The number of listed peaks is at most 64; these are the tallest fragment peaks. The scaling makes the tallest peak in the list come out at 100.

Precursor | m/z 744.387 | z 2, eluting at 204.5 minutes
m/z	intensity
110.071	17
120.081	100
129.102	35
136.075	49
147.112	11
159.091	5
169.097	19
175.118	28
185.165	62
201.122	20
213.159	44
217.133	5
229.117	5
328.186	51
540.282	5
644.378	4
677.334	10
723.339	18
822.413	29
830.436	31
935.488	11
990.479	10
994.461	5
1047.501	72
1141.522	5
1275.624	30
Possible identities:
1) VLDLGC(cam)GEGWLLR (high)
Elemental formula: C66H106N18O19S; Backbone bonds with an ion: 6 of 12; Protein: Methyltransferase type 12 (PP_2555, Q88JU2); Species: Pseudomonas putida; Neutral mass: 1486.759 Da
Fragment assignments: 175.118 (y1); 644.378 (y5); 990.479 (y8); 1047.501 (y9); 213.159 (b2); 328.186 (b3); 185.165 (a2); 201.122 (internal LD-28); 229.117 (internal LD); 159.091 (W immonium)

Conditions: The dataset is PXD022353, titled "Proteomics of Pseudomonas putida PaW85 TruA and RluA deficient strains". The specimen is from Pseudomonas putida KT2440. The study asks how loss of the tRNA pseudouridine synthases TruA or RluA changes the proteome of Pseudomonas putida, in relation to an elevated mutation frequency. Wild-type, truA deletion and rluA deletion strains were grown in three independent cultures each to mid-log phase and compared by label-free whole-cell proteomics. The sample: strain: PaW85 (KT2440 isogenic); material: whole cells; genotype: truA deletion; medium: M9 glucose + casamino acids; time: mid-log phase. Proteolytic enzyme: trypsin. The experiment used LTQ Orbitrap XL as its mass spectrometer.